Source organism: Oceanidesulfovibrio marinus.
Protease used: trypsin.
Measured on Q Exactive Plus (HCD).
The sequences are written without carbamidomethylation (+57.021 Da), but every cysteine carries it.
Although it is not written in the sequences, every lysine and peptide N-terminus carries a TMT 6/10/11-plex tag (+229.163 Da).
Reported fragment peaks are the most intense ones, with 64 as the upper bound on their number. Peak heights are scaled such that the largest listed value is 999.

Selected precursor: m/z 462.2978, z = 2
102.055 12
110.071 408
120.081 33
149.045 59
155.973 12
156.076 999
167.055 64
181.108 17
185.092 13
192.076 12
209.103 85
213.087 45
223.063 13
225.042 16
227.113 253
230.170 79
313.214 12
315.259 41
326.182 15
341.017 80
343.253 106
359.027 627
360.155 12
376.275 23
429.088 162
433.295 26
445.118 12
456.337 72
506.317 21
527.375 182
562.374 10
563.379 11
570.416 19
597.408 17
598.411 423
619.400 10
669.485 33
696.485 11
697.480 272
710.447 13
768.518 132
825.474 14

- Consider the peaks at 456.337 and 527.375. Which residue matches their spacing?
  The residue matching the gap of 71.038 is alanine (A), residue mass 71.037.

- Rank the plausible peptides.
    ILAAVAH (confidence 99%)

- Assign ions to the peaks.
  y1 = 156.076, b4 = 598.411, immonium H = 110.071, b5 = 697.480, y2 = 227.113, b3 = 527.375, b6 = 768.518, b1 = 343.253, y2-H2O = 209.103, intact tag = 230.170, b2 = 456.337, a1 = 315.259, a5 = 669.485, a4 = 570.416, y3 = 326.182

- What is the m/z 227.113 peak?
  For m/z 227.113, the assignment is y2: the last 2 residues (AH), charge 1+.

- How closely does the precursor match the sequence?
  Referenced to the computed m/z of 462.2974, the error is +0.8 ppm.

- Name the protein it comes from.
  Lon protease (lon, A0A6P1ZFG2), residues 754 to 760.